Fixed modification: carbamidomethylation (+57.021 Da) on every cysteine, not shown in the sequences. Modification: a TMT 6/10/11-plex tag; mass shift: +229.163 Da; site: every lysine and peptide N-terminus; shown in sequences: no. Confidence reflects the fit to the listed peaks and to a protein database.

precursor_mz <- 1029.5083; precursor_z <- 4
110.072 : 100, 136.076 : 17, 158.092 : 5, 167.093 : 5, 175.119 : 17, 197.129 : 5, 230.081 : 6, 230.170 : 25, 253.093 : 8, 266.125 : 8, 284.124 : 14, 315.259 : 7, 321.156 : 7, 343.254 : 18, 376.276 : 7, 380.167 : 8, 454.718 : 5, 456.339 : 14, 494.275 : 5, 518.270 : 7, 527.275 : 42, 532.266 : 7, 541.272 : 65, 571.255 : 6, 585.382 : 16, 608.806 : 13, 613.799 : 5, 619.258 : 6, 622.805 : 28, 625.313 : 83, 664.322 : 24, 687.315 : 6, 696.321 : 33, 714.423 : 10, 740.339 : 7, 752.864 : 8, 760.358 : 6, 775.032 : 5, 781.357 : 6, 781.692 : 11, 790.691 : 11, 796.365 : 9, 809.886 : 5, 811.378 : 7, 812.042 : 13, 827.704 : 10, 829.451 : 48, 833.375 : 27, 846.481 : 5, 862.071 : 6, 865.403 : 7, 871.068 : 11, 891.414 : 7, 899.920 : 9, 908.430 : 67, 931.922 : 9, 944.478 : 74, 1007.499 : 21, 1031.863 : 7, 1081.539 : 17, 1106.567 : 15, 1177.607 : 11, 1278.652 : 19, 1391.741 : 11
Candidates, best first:
1. LLEEDDHYM[Oxidation]INEDQQGGHQLIITAVVPADMGVYR (confident)
Chemical formula: C176[13C]4H281N46[15N]O59S2; Calculated monoisotopic mass: 4113.9979 Da; Backbone bonds with an ion: 26 of 33; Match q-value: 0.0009; Protein: Obscurin (Obscn, A2AAJ9); Residues: 6116-6149; Order not shown by the fragments: E12-D13, Q14-H18, G31-Y33
Identified fragments: immonium H = 110.072, y5 = 625.313, b6 = 944.478, y8 = 908.430, b7(2+) = 541.272, b5 = 829.451, b9(2+) = 696.321, b8(2+) = 622.805, b19(3+) = 833.375, intact tag = 230.170, y9 = 1007.499, y12 = 1278.652, b1 = 343.254, y1 = 175.119, immonium Y = 136.076, b7 = 1081.539, b3 = 585.382, y10 = 1106.567, b2 = 456.339, internal PAD = 284.124, b20(3+) = 871.068, y13 = 1391.741, b18(3+) = 790.691, y11 = 1177.607, b4 = 714.423, b13(2+) = 931.922, internal QGGH = 380.167, internal HQ = 266.125, b10(2+) = 752.864, internal DH = 253.093, b12-18(2+) = 865.403, y6 = 740.339, y7 = 811.378, a1 = 315.259, y2-17 = 321.156, b7-18(2+) = 532.266, internal PADMGV = 571.255, b9-18(2+) = 687.315, internal VP = 197.129, y1-17 = 158.092, b8-18(2+) = 613.799, y8(2+) = 454.718, b11(2+) = 809.886, y4 = 494.275

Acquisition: Derived from Mus musculus. Digestion protease: trypsin. Acquisition details: instrument Q Exactive, fragmentation HCD.